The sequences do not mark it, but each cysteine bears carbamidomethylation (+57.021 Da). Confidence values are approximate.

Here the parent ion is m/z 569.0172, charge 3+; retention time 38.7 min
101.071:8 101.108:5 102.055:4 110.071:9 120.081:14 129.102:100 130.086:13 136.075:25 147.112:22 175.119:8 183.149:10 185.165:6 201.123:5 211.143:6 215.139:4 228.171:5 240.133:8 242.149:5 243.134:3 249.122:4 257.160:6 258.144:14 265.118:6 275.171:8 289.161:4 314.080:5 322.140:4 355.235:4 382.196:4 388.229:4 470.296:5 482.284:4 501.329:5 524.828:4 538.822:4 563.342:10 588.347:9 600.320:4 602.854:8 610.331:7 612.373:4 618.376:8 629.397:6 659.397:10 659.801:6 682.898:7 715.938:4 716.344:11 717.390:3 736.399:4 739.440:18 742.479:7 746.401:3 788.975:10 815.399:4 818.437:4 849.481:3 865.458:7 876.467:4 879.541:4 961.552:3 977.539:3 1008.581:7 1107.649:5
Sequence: KVIEKVQ[Deamidated]HIQLLQK (0.99)
Modified residues: deamidation on Q7
Elemental formula: C78H137N21O21
Explained intensity: 61%
Bonds covered: 13 of 13
Neutral mass: 1704.030 Da
Peak annotations:
- y1-H2O, 129.102
- y1, 147.112
- y12(2+), 739.440
- y2-NH3, 258.144
- y1-NH3, 130.086
- y13(2+), 788.975
- precursor-NH3(3+), 563.342
- b11(2+), 659.397
- Imm-H, 110.071
- y2, 275.171
- b10(2+), 602.854
- Imm-Q, 101.071
- y10(2+), 618.376
- y6, 742.479
- y8, 1008.581
- y11(2+), 682.898
- y2-H2O, 257.160
- y5, 629.397
- b2-NH3, 211.143
- b2, 228.171
- b4, 470.296
- a1, 101.108
- y9, 1107.649
- y7, 879.541
- b9(2+), 538.822
- Imm-E, 102.055
- b8(2+), 482.284
- b12(2+), 715.938
- int(IQL), 355.235
- y5-NH3, 612.373

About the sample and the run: The biological source of the sample is Homo sapiens. Sample details: material: ejaculated spermatozoa. Cleavage enzyme: trypsin. Acquired with HCD fragmentation.